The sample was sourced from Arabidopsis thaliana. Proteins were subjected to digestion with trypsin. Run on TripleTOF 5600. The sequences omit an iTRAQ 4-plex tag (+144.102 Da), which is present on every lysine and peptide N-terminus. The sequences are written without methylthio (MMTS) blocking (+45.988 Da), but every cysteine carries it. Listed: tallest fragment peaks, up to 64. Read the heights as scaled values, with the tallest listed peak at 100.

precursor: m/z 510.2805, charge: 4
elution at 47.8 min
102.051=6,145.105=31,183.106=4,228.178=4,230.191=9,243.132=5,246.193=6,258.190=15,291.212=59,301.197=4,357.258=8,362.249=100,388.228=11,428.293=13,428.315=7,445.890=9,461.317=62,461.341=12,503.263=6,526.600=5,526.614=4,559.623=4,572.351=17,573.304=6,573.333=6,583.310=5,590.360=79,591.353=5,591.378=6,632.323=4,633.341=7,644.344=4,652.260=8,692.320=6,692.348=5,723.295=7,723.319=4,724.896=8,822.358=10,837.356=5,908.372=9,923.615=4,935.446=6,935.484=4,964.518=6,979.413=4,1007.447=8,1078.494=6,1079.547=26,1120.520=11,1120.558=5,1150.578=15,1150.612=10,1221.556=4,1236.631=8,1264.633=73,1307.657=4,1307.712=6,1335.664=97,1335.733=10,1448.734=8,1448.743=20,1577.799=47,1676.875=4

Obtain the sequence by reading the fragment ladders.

Charge 4+ and m/z 510.2805 put the neutral mass of the precursor at 2037.093 Da.

With water plus a proton (19.018) as the starting point, the y ladder from the C-terminus reads:
y1 291.212: +272.194 = K(+144.10)
y2 362.249: +71.037 = A
y3 461.317: +99.068 = V
y4 590.360: +129.043 = E
Gap between the last y ion and the whole peptide (MH+): 1447.74 = a stretch that the mass alone does not identify

The b ladder begins at 1.007 (a proton) and is read from the N-terminus:
b1 258.190: +257.183 = L/I with the terminal +144.10
b2 357.258: +99.068 = V
b3 428.293: +71.035 = A
b5 692.320: +264.027 = a gap, perhaps C(+45.99) + D
b6 964.518: +272.198 = K(+144.10)
b7 1079.547: +115.029 = D
b8 1150.578: +71.031 = A
b9 1264.633: +114.055 = N
b10 1335.664: +71.031 = A
b11 1448.743: +113.079 = L/I
b12 1577.799: +129.056 = E
b13 1676.875: +99.076 = V
Subtracting water and the last b ion from MH+: 343.21 = a gap, perhaps A + K(+144.10)

Together the steps give LVA[264.027]KDANALEVAK, with each open stretch written as its mass. L is written for L/I.

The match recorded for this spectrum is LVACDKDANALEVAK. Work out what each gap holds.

- C(+45.99)D: calculated 264.024, observed 264.027
Whole peptide: calculated 2037.096 Da, measured 2037.093.

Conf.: 0.99
Assignments: 243.132 [internal-LE]; 258.190 [b1]; 291.212 [y1]; 357.258 [b2]; 362.249 [y2]; 388.228 [internal-DK]; 428.293 [b3]; 461.317 [y3]; 572.351 [y4-H2O]; 573.333 [y4-NH3]; 590.360 [y4]; 692.320 [b5]; 964.518 [b6]; 1079.547 [b7]; 1150.578 [b8]; 1236.631 [a9]; 1264.633 [b9]; 1307.657 [a10]; 1335.664 [b10]; 1448.743 [b11]; 1577.799 [b12]; 1676.875 [b13]